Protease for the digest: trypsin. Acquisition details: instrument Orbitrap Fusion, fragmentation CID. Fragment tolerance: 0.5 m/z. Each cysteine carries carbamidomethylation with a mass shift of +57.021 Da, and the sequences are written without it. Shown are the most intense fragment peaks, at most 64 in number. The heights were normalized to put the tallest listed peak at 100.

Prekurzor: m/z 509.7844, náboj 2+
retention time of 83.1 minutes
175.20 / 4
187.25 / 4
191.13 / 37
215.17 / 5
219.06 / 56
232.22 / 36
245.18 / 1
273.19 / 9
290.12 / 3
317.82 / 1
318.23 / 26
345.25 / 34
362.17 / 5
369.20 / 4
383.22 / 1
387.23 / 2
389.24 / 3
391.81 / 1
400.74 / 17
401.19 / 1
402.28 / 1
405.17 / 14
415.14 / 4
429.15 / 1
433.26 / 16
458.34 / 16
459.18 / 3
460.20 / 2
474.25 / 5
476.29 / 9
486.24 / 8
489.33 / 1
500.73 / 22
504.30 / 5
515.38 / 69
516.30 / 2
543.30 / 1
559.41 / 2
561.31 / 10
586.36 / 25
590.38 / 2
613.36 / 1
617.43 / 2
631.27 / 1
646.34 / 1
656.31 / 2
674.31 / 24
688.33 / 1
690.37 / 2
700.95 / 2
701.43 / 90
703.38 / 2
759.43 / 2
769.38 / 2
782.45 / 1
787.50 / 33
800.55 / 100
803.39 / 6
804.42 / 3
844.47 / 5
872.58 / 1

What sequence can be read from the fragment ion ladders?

The precursor sits at m/z 509.7844 with charge 2+, so the neutral mass is 1017.554 Da.

y fragments, read from the C-terminus, starting with one water and one proton (19.018):
y1 175.20: +156.18 = R
y2 232.22: +57.02 = G
y3 345.25: +113.03 = L/I
y4 458.34: +113.09 = L/I
y5 515.38: +57.04 = G
y6 586.36: +70.98 = A
y7 701.43: +115.07 = D
y8 800.55: +99.12 = V
How far from the last y ion to MH+? 218.01 = maybe A + F, or A + M(+15.99), or M + S; order not shown

b series, read from the N-terminus, starting from a proton (1.007):
b2 219.06: +218.05 = maybe A + F, or A + M(+15.99), or M + S; order not shown
b3 318.23: +99.17 = V
b4 433.26: +115.03 = D
b5 504.30: +71.04 = A
b6 561.31: +57.01 = G
b7 674.31: +113.00 = L/I
b8 787.50: +113.19 = L/I
b9 844.47: +56.97 = G
How far from the last b ion to MH+ minus water? 156.08 = R

So far the sequence reads (218.05 Da)VDAGLLGR, with masses in place of the unread parts. L = Leu or Ile.

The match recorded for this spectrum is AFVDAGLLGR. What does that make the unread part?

The gap of 218.05 is AF, calculated 218.106.
Its calculated mass is 1017.561 Da, and the precursor gives 1017.554.

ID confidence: confident, 99%
Ions assigned: y1 at 175.20 | a2 at 191.13 | y2-NH3 at 215.17 | b2 at 219.06 | y2 at 232.22 | b3 at 318.23 | y3 at 345.25 | y8++ at 400.74 | a4 at 405.17 | b4-H2O at 415.14 | b4 at 433.26 | y4 at 458.34 | y4 13C at 459.18 | y9++ at 474.25 | a5 at 476.29 | b5-H2O at 486.24 | prec-H2O++ at 500.73 | b5 at 504.30 | y5 at 515.38 | y5 13C at 516.30 | b6 at 561.31 | y6 at 586.36 | b7-H2O at 656.31 | b7 at 674.31 | y7 at 701.43 | a8 at 759.43 | b8-H2O at 769.38 | b8 at 787.50 | y8 at 800.55 | b9 at 844.47